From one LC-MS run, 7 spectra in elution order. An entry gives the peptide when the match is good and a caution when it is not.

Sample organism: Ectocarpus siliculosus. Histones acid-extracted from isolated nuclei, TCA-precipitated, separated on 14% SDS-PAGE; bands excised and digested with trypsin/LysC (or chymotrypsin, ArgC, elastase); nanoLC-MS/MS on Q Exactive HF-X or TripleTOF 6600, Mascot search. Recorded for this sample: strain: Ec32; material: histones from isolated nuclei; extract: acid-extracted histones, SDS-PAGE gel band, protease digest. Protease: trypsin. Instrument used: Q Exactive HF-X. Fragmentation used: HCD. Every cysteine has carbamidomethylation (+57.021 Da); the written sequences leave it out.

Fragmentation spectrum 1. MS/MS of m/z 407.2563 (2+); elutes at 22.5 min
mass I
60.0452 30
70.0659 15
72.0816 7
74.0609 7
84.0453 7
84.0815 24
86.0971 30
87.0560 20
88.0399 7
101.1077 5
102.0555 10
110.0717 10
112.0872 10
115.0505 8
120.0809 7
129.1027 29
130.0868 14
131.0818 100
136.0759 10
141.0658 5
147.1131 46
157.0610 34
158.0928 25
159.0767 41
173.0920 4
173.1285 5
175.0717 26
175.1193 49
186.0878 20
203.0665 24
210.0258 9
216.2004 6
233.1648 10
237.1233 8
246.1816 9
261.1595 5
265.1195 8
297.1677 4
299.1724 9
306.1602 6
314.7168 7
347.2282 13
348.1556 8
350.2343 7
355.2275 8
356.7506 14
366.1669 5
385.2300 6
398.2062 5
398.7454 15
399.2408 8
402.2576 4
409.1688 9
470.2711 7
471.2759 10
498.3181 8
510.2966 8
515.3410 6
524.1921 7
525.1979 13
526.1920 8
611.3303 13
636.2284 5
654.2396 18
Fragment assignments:
y1: 175.12
y3: 402.26
y4: 515.34
y5²⁺: 314.72
y6²⁺: 350.23
b2: 186.09
b3: 299.17
y3-NH3: 385.23
y4-NH3: 498.32
a1: 87.06
a2: 158.09
precursor-NH3²⁺: 398.75
immonium L/I: 86.10
immonium R-NH3: 112.09
Peptide matches:
* NALLARR | 75%

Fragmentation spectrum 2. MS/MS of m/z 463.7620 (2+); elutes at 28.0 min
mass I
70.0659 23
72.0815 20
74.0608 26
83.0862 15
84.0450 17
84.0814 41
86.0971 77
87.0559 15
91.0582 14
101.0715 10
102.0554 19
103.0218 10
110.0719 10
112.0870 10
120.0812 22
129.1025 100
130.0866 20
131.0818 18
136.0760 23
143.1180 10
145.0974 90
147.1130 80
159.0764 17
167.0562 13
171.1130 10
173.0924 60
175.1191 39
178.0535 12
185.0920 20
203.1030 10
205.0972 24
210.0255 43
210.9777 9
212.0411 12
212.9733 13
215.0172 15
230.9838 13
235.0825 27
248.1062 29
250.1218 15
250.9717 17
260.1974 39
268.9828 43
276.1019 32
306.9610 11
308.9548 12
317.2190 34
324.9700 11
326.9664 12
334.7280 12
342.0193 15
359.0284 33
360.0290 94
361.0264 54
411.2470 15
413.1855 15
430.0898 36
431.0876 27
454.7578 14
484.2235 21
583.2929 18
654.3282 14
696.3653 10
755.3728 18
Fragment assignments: none made
Peptide matches: unidentified

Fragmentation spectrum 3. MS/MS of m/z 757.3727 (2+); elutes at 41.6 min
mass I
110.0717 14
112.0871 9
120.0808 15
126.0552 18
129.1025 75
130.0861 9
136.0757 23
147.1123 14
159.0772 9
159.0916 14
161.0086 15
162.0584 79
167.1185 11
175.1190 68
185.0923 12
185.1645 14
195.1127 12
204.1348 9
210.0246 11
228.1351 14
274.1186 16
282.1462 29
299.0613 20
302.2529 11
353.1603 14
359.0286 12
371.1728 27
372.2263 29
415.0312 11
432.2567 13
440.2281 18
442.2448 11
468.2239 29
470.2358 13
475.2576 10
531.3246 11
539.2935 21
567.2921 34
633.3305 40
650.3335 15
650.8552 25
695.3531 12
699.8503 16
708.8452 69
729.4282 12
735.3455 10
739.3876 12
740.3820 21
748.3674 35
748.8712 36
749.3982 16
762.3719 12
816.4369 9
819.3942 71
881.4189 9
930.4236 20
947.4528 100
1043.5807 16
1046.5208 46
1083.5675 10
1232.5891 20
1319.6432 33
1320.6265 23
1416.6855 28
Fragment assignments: none made
Peptide matches: no peptide assigned

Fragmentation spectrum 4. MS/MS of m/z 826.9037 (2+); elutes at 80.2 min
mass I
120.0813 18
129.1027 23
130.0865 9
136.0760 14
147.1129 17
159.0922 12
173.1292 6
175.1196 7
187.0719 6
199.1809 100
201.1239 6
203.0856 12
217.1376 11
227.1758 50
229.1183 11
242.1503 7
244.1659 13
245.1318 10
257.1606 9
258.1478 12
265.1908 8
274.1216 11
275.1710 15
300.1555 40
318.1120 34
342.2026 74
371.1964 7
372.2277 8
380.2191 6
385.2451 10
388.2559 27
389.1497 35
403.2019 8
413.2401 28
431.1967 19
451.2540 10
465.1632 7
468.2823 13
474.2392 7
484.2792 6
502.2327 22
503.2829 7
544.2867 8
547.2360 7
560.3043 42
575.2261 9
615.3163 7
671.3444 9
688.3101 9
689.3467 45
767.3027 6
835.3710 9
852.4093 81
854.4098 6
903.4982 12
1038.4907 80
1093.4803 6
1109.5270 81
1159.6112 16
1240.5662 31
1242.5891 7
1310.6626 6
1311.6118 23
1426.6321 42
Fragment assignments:
y1: 175.12
y4: 560.30
y5: 689.35
y7: 903.50
y10: 1311.61
y11: 1426.63
b2: 227.18
b3: 342.20
b9: 1093.48
y5-H2O: 671.34
a2: 199.18
Peptide matches:
* LIDM(+15.99)CTTLEEK(+14.02)NR | 45%

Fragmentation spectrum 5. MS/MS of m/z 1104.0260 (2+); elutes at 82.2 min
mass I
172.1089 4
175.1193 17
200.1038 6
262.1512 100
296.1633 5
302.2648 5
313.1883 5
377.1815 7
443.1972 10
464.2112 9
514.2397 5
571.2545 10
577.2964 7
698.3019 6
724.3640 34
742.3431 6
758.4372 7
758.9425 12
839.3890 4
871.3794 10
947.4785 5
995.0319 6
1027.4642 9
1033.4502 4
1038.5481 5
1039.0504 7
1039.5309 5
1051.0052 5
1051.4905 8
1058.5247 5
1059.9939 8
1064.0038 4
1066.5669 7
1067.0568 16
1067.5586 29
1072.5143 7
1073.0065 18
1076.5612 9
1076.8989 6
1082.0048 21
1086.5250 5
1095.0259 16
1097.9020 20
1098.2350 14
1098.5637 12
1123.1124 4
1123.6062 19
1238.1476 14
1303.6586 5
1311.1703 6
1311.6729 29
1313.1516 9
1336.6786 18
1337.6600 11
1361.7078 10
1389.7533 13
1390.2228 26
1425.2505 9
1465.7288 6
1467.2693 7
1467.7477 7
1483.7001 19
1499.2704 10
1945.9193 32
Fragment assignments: none made
Peptide matches: unknown

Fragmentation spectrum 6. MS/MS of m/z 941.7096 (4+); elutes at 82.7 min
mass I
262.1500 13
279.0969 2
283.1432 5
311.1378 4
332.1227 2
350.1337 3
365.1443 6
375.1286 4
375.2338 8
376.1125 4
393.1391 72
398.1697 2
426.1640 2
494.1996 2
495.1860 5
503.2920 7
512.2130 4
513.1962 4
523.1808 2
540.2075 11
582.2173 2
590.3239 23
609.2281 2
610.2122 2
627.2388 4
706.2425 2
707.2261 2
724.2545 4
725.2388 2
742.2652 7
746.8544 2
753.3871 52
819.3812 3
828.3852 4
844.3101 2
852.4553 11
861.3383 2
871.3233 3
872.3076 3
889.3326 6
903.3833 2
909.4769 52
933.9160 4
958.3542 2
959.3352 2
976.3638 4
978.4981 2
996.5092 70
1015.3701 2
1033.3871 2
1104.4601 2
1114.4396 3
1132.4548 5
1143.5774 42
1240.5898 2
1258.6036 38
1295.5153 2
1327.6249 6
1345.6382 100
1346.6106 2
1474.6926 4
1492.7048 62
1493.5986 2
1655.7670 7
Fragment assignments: none made
Peptide matches: no confident match

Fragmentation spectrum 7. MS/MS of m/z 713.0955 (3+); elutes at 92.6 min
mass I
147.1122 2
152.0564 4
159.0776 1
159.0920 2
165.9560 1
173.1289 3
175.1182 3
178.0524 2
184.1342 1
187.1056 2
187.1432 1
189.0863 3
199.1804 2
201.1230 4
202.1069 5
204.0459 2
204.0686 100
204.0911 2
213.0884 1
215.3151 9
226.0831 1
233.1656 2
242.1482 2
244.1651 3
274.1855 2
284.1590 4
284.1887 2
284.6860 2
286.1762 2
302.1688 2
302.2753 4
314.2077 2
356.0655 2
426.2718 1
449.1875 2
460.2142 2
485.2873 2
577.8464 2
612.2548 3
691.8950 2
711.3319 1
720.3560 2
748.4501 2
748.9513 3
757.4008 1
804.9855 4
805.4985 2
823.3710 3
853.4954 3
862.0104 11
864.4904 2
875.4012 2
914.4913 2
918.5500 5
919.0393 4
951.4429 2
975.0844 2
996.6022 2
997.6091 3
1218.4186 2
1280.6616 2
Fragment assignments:
y1: 175.12
y2: 274.19
y7: 757.40
y10²⁺: 577.85
y12²⁺: 691.90
y13²⁺: 748.45
y14²⁺: 804.99
y15²⁺: 862.01
y16²⁺: 918.55
y17²⁺: 975.08
b2: 189.09
b3: 302.17
y15-NH3²⁺: 853.50
b3-H2O: 284.16
y13²⁺ 13C: 748.95
Peptide matches:
* STLLNLILDKLRPLSGEVR | 90%
Monoisotopic mass: 2136.2630 Da
Precursor mass error: +0.8 ppm
Protein match: ABC transporter domain-containing protein (Esi_0090_0064, D8LTY8)